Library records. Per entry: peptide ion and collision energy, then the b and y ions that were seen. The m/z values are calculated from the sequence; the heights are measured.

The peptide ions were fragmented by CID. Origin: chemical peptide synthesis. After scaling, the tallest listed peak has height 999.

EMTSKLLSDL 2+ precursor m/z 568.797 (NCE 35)
247.13	307	y2
261.09	128	b2
334.16	794	y3
344.72	26	y6++
362.14	77	b3
438.76	897	y8++
445.74	51	b8++
447.24	384	y4
503.25	666	b9++
504.28	102	y9++
560.33	999	y5
577.27	77	b5
688.42	102	y6
690.35	51	b6
775.46	333	y7
803.43	307	b7
876.50	435	y8
890.47	128	b8
1005.49	128	b9

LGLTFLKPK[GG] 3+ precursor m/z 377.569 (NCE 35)
171.11	60	b2
179.61	20	y2++
243.66	20	y3++
261.16	30	y1
284.20	20	b3
300.20	30	y4++
358.21	999	y2
385.24	20	b4
387.25	10	b7++
424.26	90	y6++
435.78	50	b8++
480.80	100	y7++
486.30	150	y3
509.31	440	y8++
532.31	70	b5
599.39	100	y4
645.40	30	b6
746.46	50	y5
847.50	10	y6

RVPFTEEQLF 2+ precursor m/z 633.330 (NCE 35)
256.18	90	b2
279.17	70	y2
353.23	20	b3
407.23	20	y3
430.22	20	b7++
494.25	180	b8++
500.30	60	b4
536.27	90	y4
550.79	999	b9++
601.35	60	b5
665.31	10	y5
730.39	50	b6
766.36	20	y6
859.43	50	b7
987.49	180	b8
1010.48	100	y8
1100.57	70	b9

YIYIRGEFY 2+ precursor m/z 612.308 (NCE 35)
182.08	30	y1
277.15	220	b2
329.15	160	y2
440.22	90	b3
474.23	90	y7++
515.21	30	y4
521.77	160	b8++
530.78	10	y8++
553.30	20	b4
671.31	120	y5
709.40	120	b5
766.42	50	b6
784.40	160	y6
895.47	210	b7
947.46	999	y7
1042.54	210	b8
1060.55	20	y8

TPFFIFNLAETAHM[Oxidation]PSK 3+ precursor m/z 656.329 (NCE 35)
199.11	30	b2
308.15	20	y5++
331.20	90	y3
346.18	90	b3
394.19	60	y7++
458.71	30	y8++
478.23	90	y4
493.24	100	b4
494.23	80	y9++
550.77	30	y10++
606.33	90	b5
607.80	110	y11++
615.29	150	y5
681.33	500	y12++
686.33	60	y6
737.87	969	y13++
745.38	80	b13++
753.40	30	b6
787.38	90	y7
811.41	729	y14++
818.90	110	b14++
867.44	110	b7
884.94	999	y15++
910.94	20	b16++
916.42	120	y8
933.47	80	y16++
980.52	50	b8
987.46	50	y9
1051.56	30	b9
1180.60	20	b10
1214.58	10	y11